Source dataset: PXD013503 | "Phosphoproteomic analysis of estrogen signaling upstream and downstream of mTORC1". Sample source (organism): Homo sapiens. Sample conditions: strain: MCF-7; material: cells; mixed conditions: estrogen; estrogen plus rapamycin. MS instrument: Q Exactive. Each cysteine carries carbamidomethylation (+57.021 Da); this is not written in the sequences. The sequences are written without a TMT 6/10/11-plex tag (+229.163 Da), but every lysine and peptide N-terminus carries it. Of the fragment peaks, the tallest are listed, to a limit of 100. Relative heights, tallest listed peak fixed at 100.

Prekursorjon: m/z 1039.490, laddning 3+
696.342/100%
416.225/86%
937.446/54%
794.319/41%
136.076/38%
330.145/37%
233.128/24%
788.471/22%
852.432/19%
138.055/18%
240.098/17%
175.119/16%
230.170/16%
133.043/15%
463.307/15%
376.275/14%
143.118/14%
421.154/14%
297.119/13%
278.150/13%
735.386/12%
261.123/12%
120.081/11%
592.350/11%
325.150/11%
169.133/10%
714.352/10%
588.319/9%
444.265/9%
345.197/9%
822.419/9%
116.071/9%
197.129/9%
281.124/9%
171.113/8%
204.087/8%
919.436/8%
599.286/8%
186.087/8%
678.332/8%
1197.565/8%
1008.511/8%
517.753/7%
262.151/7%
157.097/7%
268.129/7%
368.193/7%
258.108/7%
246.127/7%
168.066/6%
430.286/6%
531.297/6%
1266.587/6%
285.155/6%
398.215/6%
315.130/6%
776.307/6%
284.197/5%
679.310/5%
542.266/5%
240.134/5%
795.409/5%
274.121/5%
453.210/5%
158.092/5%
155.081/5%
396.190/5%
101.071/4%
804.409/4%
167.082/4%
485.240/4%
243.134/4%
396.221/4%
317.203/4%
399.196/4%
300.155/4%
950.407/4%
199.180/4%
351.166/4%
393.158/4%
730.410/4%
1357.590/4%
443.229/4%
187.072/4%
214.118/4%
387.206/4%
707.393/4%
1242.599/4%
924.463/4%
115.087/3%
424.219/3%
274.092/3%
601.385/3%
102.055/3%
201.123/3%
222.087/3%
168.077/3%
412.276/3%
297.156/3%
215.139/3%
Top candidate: DVSGFSDPYCLLGIEQGVGVPGGS(+79.97)PGSR
Match confidence: confident
Not ruled out: none
Mods: phosphorylation on S24
Formula: C129[13C]4H208N34[15N]O47PS
Calculated monoisotopic mass: 3115.4525 Da
Intensity explained: 69%
Precursor neutral mass: 3115.448 Da
Residues whose order the peaks leave open: P8-Y9, L11-V18, G19-V20, P21-S24, P25-G26
Labelled peaks: 696.342 -> y8-H3PO4; 416.225 -> y4; 937.446 -> b7; 794.319 -> y8; 136.076 -> Y immonium; 233.128 -> internal-PY-CO; 852.432 -> y10-H3PO4; 240.098 -> internal-EQ-H2O; 175.119 -> y1; 230.170 -> cleaved tag; 133.043 -> C(cam) immonium; 143.118 -> internal-LG-CO; 421.154 -> internal-PYC; 297.119 -> internal-EQG-H2O; 735.386 -> b5; 261.123 -> internal-PY; 120.081 -> F immonium; 169.133 -> internal-VP-CO; 588.319 -> b4; 444.265 -> b2; 345.197 -> b1; 822.419 -> b6; 197.129 -> internal-VP; 171.113 -> internal-LG; 919.436 -> b7-H2O; 599.286 -> y7-H3PO4; 186.087 -> internal-QG; 1197.565 -> b9; 262.151 -> y2; 157.097 -> internal-GV; 258.108 -> internal-EQ; 246.127 -> internal-CL-CO; 531.297 -> b3; 285.155 -> internal-QGV; 398.215 -> y4-H2O; 315.130 -> internal-EQG; 776.307 -> y8-H2O; 284.197 -> internal-LLG; 542.266 -> y6-H3PO4; 795.409 -> y9-H3PO4; 274.121 -> internal-CL; 158.092 -> y1-NH3; 155.081 -> internal-PG; 101.071 -> Q immonium; 804.409 -> b6-H2O; 243.134 -> internal-IE; 317.203 -> a1; 399.196 -> y4-NH3; 300.155 -> internal-GIE; 950.407 -> y10; 1357.590 -> b10; 214.118 -> internal-GVG; 387.206 -> internal-CLL; 707.393 -> a5; 102.055 -> E immonium; 215.139 -> internal-IE-CO